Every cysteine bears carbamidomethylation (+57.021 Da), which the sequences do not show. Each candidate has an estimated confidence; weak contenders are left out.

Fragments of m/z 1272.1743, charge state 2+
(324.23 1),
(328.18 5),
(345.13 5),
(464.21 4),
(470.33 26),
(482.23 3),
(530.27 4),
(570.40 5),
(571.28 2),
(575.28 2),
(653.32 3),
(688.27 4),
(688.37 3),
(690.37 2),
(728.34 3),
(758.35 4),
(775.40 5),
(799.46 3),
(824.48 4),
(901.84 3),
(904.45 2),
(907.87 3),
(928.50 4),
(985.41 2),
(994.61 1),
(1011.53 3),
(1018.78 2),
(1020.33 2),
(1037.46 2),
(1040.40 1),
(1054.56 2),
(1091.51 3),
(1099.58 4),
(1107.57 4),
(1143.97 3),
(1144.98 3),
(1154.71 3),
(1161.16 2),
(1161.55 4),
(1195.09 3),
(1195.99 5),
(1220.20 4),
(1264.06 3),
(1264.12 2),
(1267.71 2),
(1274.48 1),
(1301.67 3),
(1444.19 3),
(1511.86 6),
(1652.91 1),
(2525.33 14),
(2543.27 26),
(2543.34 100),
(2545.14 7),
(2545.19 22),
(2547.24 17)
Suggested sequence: NEAIFLSEQPFNLNDEIVPLIK - highly likely
Modifications: none | Matched intensity: 42% | Bonds covered: 7 of 21 | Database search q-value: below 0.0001 | Precursor neutral mass: 2542.334 Da | Stretches of unproven order: N1-F5, P10-F11, N12-V18, P19-K22
Ions assigned: 470.33 y4 | 1267.71 y11 | 1511.86 y13 | 928.50 y16++ | 575.28 b5 | 688.37 b6 | 775.40 b7 | 904.45 b8 | 2543.34 p

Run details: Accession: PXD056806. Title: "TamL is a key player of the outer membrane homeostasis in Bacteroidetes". Source organism: Flavobacterium johnsoniae. Sample conditions: medium: CYE medium. The digestion used trypsin. The spectra were recorded on timsTOF Pro.